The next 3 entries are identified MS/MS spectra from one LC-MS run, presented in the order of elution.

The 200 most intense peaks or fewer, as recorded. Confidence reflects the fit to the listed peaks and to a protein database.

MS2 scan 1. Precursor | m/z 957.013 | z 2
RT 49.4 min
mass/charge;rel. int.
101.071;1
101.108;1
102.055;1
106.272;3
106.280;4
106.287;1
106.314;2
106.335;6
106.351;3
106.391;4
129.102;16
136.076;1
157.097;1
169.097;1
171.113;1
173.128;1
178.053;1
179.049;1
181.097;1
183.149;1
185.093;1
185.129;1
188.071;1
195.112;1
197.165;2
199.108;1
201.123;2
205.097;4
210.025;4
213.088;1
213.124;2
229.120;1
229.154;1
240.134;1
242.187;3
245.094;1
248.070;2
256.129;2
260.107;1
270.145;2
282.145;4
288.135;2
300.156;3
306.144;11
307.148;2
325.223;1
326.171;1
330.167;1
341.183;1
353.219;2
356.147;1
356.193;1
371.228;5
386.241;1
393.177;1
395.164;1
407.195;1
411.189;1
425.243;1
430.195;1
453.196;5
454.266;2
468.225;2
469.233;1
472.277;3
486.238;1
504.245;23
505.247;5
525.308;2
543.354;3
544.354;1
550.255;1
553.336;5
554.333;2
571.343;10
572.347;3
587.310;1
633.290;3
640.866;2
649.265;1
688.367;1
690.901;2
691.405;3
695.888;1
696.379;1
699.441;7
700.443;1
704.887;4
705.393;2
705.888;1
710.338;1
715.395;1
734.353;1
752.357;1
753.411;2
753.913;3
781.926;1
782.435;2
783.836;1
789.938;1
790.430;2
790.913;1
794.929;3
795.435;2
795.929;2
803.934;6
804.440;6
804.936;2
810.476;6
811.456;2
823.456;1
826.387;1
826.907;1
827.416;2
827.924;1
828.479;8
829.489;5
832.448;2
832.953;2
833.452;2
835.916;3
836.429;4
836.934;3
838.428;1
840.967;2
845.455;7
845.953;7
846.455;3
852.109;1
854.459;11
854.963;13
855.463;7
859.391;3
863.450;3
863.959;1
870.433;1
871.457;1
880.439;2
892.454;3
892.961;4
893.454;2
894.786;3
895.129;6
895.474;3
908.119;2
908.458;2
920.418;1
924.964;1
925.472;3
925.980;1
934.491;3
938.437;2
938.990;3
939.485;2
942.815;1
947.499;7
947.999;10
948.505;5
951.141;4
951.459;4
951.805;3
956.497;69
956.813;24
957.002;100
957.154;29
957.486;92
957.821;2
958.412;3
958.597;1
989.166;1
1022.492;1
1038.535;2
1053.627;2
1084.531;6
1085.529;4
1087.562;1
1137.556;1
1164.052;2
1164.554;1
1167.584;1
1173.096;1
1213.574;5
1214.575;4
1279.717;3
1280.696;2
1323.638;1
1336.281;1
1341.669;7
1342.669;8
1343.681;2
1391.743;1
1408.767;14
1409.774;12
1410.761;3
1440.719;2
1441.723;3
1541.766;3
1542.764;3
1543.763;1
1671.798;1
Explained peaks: 205.097 -> y(1), 306.144 -> y(2), 407.195 -> y(3), 504.245 -> y(4), 633.290 -> y(5), 859.391 -> y(7), 1084.531 -> y(9), 1213.574 -> y(10), 1341.669 -> y(11), 1440.719 -> y(12), 1541.766 -> y(13), 835.916 -> y(14) 2+, 892.454 -> y(15) 2+, 242.187 -> b(2), 371.228 -> b(3), 472.277 -> b(4), 571.343 -> b(5), 699.441 -> b(6), 828.479 -> b(7), 1053.627 -> b(9), 1279.717 -> b(11), 1408.767 -> b(12), 704.887 -> b(12) 2+, 753.411 -> b(13) 2+, 803.934 -> b(14) 2+, 854.459 -> b(15) 2+, 288.135 -> y(2)-H2O, 486.238 -> y(4)-H2O, 826.907 -> y(14)-H2O 2+, 353.219 -> b(3)-H2O, 454.266 -> b(4)-H2O, 553.336 -> b(5)-H2O, 810.476 -> b(7)-H2O, 811.456 -> b(7)-NH3, 1391.743 -> b(12)-NH3, 695.888 -> b(12)-H2O 2+, 696.379 -> b(12)-NH3 2+, 794.929 -> b(14)-H2O 2+, 845.455 -> b(15)-H2O 2+, 101.108 -> a(1), 947.499 -> prec-H2O 2+, 947.999 -> prec-NH3 2+, 171.113 -> int. PT-CO, 173.128 -> int. TV-CO, 181.097 -> int. PT-H2O, 195.112 -> int. PP, 199.108 -> int. PT, 201.123 -> int. TV, 282.145 -> int. PTT-H2O, 300.156 -> int. PTT, 330.167 -> int. ETV, 356.147 -> int. PEE, 386.241 -> int. KEK, 453.196 -> int. PPEE, 102.055 -> Imm-E, 307.148 -> y(2) isotope, 505.247 -> y(4) isotope, 572.347 -> b(5) isotope, 700.443 -> b(6) isotope, 705.393 -> b(12) 2+ isotope, 753.913 -> b(13) 2+ isotope, 795.435 -> b(14)-H2O 2+ isotope, 804.440 -> b(14) 2+ isotope, 804.936 -> b(14) 2+ 2nd isotope, 827.416 -> y(14)-H2O 2+ isotope, 827.924 -> y(14)-H2O 2+ 2nd isotope, 829.489 -> b(7) isotope, 845.953 -> b(15)-H2O 2+ isotope, 846.455 -> b(15)-H2O 2+ 2nd isotope, 854.963 -> b(15) 2+ isotope, 855.463 -> b(15) 2+ 2nd isotope, 892.961 -> y(15) 2+ isotope, 948.505 -> prec-NH3 2+ isotope, 1085.529 -> y(9) isotope, 1214.575 -> y(10) isotope, 1342.669 -> y(11) isotope, 1343.681 -> y(11) 2nd isotope, 1409.774 -> b(12) isotope, 1441.723 -> y(12) isotope, 1542.764 -> y(13) isotope, 1543.763 -> y(13) 2nd isotope
Top hit: KLETVKEKPPEEPTTW with an M+1 precursor
Reliability: 0.90

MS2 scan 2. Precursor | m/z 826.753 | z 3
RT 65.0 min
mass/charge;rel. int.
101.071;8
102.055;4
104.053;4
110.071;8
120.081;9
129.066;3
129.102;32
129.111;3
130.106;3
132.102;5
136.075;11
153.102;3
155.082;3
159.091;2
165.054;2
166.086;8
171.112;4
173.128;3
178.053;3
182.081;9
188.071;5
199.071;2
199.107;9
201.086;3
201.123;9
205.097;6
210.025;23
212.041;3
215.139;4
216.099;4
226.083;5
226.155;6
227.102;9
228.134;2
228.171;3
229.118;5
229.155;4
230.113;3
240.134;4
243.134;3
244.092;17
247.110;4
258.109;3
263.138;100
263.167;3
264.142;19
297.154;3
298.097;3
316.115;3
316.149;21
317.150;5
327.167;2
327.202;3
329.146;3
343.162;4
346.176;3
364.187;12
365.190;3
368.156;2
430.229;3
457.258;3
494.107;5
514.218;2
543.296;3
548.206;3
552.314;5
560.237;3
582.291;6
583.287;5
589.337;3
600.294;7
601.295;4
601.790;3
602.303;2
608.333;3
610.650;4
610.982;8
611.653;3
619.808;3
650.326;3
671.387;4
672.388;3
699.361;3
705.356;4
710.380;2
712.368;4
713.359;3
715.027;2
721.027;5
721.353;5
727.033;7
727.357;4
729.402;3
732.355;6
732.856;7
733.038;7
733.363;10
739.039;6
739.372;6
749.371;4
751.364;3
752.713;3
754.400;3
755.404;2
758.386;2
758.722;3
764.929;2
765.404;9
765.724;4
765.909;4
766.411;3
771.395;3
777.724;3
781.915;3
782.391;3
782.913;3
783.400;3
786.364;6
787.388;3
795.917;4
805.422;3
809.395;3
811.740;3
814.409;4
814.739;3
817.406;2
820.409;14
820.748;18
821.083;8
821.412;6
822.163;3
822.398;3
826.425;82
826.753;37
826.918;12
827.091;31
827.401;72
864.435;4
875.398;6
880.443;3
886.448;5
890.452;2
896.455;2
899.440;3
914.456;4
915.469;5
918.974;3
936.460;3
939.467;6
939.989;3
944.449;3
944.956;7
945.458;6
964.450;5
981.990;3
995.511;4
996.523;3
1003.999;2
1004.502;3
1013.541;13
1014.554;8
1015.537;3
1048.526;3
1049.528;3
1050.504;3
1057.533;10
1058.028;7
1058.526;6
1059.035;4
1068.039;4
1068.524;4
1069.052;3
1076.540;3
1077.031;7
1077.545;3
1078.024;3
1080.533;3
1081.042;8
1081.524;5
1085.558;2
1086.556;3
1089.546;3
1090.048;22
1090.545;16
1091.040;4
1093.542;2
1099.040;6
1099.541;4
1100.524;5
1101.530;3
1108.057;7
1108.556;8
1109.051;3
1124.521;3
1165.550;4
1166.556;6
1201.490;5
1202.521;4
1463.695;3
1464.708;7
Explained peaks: 166.086 -> y(1), 263.138 -> y(2), 364.187 -> y(3), 589.337 -> y(5), 749.371 -> y(6), 1124.521 -> y(9), 1463.695 -> y(12), 732.355 -> y(12) 2+, 244.092 -> b(2), 343.162 -> b(3), 600.294 -> b(5), 1013.541 -> b(8), 795.917 -> b(13) 2+, 864.435 -> b(14) 2+, 944.449 -> b(15) 2+, 346.176 -> y(3)-H2O, 226.083 -> b(2)-H2O, 582.291 -> b(5)-H2O, 710.380 -> b(6)-H2O, 896.455 -> b(7)-H2O, 1048.526 -> b(17)-NH3 2+, 1099.040 -> b(18)-NH3 2+, 102.055 -> a(1), 216.099 -> a(2), 820.409 -> prec-NH3 3+, 327.202 -> int. PKT, 543.296 -> int. EKWV, 110.071 -> Imm-H, 120.081 -> Imm-F, 159.091 -> Imm-W, 264.142 -> y(2) isotope, 365.190 -> y(3) isotope, 601.295 -> b(5) isotope, 602.303 -> b(5) 2nd isotope, 732.856 -> y(12) 2+ isotope, 733.363 -> y(12) 2+ 2nd isotope, 820.748 -> prec-NH3 3+ isotope, 821.083 -> prec-NH3 3+ 2nd isotope, 821.412 -> prec-NH3 3+ 3rd isotope, 944.956 -> b(15) 2+ isotope, 945.458 -> b(15) 2+ 2nd isotope, 1099.541 -> b(18)-NH3 2+ isotope, 1464.708 -> y(12) isotope
Top hit: ENVKEKWVPEITHHC[Carbamidomethyl]PKTPF with an M+2 precursor
Reliability: 0.99

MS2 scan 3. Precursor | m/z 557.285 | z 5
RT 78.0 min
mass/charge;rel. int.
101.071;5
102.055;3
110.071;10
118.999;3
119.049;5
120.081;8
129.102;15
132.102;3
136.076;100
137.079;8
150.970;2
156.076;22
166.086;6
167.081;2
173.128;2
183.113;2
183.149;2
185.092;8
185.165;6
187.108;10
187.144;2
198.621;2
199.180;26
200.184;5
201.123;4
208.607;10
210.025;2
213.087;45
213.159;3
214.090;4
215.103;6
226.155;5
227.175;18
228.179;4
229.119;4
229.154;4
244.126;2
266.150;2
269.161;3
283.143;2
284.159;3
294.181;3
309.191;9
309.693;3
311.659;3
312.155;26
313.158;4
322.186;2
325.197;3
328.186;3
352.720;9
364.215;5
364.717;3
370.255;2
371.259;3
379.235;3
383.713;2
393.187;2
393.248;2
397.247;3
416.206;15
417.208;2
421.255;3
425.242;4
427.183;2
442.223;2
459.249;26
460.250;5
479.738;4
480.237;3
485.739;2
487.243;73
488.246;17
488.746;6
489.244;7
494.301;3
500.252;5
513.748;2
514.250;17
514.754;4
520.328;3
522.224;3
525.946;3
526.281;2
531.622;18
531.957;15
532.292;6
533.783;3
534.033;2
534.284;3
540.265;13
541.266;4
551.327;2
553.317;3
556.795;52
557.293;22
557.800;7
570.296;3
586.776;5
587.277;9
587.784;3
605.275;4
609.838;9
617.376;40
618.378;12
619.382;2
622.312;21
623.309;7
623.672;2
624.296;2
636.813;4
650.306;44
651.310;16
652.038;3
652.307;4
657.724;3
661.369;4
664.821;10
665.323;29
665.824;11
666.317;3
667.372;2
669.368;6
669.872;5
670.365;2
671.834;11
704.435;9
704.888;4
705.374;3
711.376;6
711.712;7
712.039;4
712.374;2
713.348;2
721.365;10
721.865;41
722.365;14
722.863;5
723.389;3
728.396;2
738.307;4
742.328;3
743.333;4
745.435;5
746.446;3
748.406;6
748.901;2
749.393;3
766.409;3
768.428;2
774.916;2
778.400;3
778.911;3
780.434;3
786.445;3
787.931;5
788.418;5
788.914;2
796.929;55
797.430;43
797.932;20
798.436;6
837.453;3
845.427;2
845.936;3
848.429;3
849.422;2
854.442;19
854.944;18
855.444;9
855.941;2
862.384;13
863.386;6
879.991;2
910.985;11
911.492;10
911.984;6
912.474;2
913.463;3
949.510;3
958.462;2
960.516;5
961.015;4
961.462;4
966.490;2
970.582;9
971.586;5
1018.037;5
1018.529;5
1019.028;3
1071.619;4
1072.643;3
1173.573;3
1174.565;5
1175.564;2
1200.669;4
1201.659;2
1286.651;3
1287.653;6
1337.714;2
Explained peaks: 166.086 -> y(1), 322.186 -> y(2), 421.255 -> y(3), 520.328 -> y(4), 617.376 -> y(5), 309.191 -> y(5) 2+, 745.435 -> y(6), 970.582 -> y(8), 1200.669 -> y(10), 669.368 -> y(11) 2+, 704.888 -> y(12) 2+, 748.406 -> y(13) 2+, 796.929 -> y(14) 2+, 531.622 -> y(14) 3+, 854.442 -> y(15) 2+, 910.985 -> y(16) 2+, 960.516 -> y(17) 2+, 1018.037 -> y(18) 2+, 711.376 -> y(19) 3+, 416.206 -> b(3), 208.607 -> b(3) 2+, 487.243 -> b(4), 244.126 -> b(4) 2+, 650.306 -> b(5), 862.384 -> b(7), 961.462 -> b(8), 787.931 -> y(14)-H2O 2+, 788.418 -> y(14)-NH3 2+, 845.936 -> y(15)-NH3 2+, 120.081 -> b(2)-NH3 2+, 586.776 -> b(10)-NH3 2+, 459.249 -> a(4), 622.312 -> a(5), 167.081 -> int. PS-H2O, 185.092 -> int. PS, 185.165 -> int. VI-CO, 187.108 -> int. DV-CO, 201.123 -> int. ID-CO, 213.087 -> int. PD, 213.159 -> int. VI, 215.103 -> int. DV, 226.155 -> int. PK, 229.119 -> int. ID, 312.155 -> int. PDV, 328.186 -> int. DVI, 393.187 -> int. PSAH, 425.242 -> int. PDVI, 540.265 -> int. PDVID, 101.071 -> Imm-Q, 102.055 -> Imm-E, 110.071 -> Imm-H, 136.076 -> Imm-Y, 137.079 -> Imm-Y isotope, 214.090 -> int. PD isotope, 309.693 -> y(5) 2+ isotope, 313.158 -> int. PDV isotope, 417.208 -> b(3) isotope, 460.250 -> a(4) isotope, 488.246 -> b(4) isotope, 531.957 -> y(14) 3+ isotope, 532.292 -> y(14) 3+ 2nd isotope, 541.266 -> int. PDVID isotope, 587.277 -> b(10)-NH3 2+ isotope, 587.784 -> b(10)-NH3 2+ 2nd isotope, 618.378 -> y(5) isotope, 619.382 -> y(5) 2nd isotope, 651.310 -> b(5) isotope, 669.872 -> y(11) 2+ isotope, 711.712 -> y(19) 3+ isotope, 748.901 -> y(13) 2+ isotope, 788.914 -> y(14)-NH3 2+ isotope, 797.430 -> y(14) 2+ isotope, 797.932 -> y(14) 2+ 2nd isotope, 798.436 -> y(14) 2+ 3rd isotope, 854.944 -> y(15) 2+ isotope, 855.444 -> y(15) 2+ 2nd isotope, 855.941 -> y(15) 2+ 3rd isotope, 863.386 -> b(7) isotope, 911.492 -> y(16) 2+ isotope, 961.015 -> y(17) 2+ isotope, 971.586 -> y(8) isotope
Top hit: RVC[Carbamidomethyl]AYPDVIDPSAHETPKQPVVRF with an M+1 precursor
Reliability: 0.90

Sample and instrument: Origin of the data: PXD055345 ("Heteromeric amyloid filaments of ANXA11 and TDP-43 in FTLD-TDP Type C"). Derived from Homo sapiens. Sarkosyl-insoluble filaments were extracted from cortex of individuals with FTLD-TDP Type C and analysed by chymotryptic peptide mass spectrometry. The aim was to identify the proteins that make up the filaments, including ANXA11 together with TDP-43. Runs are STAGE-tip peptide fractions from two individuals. The sample: material: prefrontal cortex, sarkosyl-insoluble filament extract; clinical group: FTLD-TDP type C; extract: sarkosyl-insoluble, chymotrypsin digest; fraction: 1. The digestion used chymotrypsin. The spectra come from Q Exactive Plus, and fragmentation was by HCD.